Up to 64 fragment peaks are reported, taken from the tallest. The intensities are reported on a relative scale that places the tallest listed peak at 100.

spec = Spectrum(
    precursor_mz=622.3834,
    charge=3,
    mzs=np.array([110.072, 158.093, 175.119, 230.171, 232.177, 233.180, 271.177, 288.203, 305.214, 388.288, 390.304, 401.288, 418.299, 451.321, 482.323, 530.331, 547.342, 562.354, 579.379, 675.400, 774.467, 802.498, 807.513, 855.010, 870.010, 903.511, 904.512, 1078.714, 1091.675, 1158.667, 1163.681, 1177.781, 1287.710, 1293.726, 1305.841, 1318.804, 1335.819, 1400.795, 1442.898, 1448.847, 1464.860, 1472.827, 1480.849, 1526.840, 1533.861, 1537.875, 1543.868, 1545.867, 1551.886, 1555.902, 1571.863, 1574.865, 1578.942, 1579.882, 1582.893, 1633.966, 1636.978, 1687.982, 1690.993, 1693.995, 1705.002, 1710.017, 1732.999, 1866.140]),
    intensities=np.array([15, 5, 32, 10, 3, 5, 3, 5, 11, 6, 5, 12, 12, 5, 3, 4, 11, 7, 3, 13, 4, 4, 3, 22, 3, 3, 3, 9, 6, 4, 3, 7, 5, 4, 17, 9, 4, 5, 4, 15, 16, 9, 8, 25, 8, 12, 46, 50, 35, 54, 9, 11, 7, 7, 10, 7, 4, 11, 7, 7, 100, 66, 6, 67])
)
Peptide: [TMTpro]-LEQVEK[TMTpro]ELLR
Certainty: 0.99
Mods: a TMTpro tag on the N-terminus and a TMTpro tag on K6
Chemical formula: C71[13C]14H147N17[15N]4O24
Calculated monoisotopic mass: 1864.1279 Da
Mass error: +0.3 ppm
Cleavages seen: 9 of 9
Source protein: ATP synthase peripheral stalk subunit OSCP, mitochondrial (ATP5PO, P48047)
Position in protein: 55-64
Residues whose order the peaks leave open: none
Marked peaks:
158.093  y1-NH3
175.119  y1
271.177  y2-NH3
288.203  y2
305.214  cleaved tag
390.304  a1
401.288  y3
418.299  b1
530.331  y4
547.342  b2
675.400  b3
774.467  b4
903.511  b5
904.512  b5 isotope
1091.675  y6
1318.804  y8
1335.819  b6
1464.860  b7

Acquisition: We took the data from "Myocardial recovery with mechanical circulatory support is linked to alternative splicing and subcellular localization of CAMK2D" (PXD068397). Sample from Homo sapiens. Proteolysis: trypsin. Source instrument: Q Exactive HF-X. The peak lists were processed by MaxQuant, which moves fragments of known charge to their 1+ m/z.